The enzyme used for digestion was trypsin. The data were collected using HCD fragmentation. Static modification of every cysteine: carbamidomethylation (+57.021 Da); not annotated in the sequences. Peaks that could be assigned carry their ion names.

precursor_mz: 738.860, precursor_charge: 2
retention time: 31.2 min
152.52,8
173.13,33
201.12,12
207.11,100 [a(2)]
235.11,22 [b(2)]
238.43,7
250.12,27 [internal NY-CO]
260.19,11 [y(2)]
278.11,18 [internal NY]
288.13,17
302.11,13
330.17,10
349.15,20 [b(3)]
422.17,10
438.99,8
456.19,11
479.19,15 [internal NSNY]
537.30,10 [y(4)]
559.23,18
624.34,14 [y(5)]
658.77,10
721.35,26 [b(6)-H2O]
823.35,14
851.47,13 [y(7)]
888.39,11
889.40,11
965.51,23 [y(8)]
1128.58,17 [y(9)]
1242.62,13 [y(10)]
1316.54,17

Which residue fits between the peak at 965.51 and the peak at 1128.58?
Between the peaks lies a gap of 163.07, matching tyrosine (Y), for which the residue mass is 163.06.

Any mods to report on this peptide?
Modifications to report: none.

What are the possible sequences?
1) SFNYNINSNYLK | 99%

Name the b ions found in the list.
b2 and b3.

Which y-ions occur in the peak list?
y2, y4, y5, y7, y8, y9 and y10.